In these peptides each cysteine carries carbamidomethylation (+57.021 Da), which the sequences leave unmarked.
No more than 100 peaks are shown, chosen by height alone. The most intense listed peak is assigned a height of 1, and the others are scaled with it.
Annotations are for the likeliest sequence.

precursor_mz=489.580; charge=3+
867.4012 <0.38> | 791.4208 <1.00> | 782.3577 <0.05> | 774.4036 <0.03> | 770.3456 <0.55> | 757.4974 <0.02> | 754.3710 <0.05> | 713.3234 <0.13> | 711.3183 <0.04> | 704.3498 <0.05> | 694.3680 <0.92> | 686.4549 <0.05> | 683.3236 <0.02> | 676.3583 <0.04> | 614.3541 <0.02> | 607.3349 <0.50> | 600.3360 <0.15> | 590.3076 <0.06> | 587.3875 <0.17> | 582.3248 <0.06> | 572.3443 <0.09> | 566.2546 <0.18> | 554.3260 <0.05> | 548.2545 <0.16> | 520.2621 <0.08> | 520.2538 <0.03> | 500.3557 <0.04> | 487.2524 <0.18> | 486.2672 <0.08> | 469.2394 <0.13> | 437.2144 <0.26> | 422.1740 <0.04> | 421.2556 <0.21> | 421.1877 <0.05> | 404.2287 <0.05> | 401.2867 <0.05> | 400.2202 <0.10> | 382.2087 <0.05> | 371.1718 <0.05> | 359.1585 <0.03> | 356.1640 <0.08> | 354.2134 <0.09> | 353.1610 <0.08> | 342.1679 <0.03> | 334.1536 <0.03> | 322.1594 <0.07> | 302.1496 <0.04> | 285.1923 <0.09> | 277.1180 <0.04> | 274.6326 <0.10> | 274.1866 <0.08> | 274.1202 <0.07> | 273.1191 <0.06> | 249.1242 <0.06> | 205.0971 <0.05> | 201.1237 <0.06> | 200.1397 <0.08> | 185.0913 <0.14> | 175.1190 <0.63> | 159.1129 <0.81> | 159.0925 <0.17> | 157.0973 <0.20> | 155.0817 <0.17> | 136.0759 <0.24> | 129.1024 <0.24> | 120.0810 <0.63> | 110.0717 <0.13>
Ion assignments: y1 = 175.12, y3 = 437.21, y4 = 566.25, y5 = 713.32, y6 = 770.35, y7 = 867.40, b3 = 285.19, b4 = 400.22, b5 = 487.25, b6 = 600.34, y2-NH3 = 273.12, b4-H2O = 382.21, b5-H2O = 469.24, b6-H2O = 582.32, a6 = 572.34, int PGF = 302.15, int GVDS = 359.16, imm F = 120.08
Possible sequences: {"KGVDSIPGFEFDR": "99%"}
Molecular formula: C66H99N17O21
Monoisotopic mass: 1465.7201 Da
Explained intensity: 35%
Bond coverage: 9 of 12
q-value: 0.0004
Organism: Mus musculus
Neutral mass: 1465.718 Da
Stretches of unproven order: K1-V3, F11-D12

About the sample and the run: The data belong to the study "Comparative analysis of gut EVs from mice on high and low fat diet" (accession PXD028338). The sample was taken from Mus musculus. Experimental condition: material: small intestine-derived extracellular vesicles; treatment: high-fat diet; extract: ultracentrifugation and sucrose cushion EV pellet. enzyme=trypsin. The peptides were measured on Q Exactive HF.